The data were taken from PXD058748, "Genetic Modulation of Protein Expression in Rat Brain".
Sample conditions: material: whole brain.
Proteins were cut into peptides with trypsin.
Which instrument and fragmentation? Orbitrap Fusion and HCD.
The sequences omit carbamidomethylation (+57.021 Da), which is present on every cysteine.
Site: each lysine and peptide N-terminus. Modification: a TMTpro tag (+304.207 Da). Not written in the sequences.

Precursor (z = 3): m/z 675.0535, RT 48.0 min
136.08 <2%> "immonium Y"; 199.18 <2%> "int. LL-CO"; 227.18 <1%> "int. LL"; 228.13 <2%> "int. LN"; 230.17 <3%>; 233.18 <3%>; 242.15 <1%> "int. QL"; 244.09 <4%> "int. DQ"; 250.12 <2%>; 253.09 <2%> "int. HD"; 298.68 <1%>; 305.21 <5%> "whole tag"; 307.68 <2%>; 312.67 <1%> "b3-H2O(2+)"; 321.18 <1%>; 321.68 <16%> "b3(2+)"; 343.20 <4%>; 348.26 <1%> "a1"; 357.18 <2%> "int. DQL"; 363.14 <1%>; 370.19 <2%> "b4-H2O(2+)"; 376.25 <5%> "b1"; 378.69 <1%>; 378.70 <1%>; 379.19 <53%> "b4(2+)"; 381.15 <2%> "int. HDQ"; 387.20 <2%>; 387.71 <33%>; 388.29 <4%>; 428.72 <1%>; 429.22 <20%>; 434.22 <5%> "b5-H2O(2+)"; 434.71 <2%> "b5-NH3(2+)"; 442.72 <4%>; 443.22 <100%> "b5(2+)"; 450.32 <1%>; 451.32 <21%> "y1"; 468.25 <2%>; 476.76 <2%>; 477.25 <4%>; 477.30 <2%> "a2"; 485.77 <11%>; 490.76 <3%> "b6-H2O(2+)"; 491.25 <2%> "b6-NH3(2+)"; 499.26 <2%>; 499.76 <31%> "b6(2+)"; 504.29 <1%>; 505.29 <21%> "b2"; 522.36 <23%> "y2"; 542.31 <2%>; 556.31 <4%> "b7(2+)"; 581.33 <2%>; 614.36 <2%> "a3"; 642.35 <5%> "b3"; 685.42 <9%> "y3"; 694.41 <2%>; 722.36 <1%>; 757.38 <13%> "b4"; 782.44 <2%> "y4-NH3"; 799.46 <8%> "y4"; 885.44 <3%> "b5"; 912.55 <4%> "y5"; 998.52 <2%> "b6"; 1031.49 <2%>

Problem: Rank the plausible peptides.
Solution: AEHDQLLLNYAK
Estimated probability: 99%

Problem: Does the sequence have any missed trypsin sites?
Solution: No site was missed.

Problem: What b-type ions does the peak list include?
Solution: b1, b2, b3, b4, b5, b6 and b7.

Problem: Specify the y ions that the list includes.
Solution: y1, y2, y3, y4 and y5.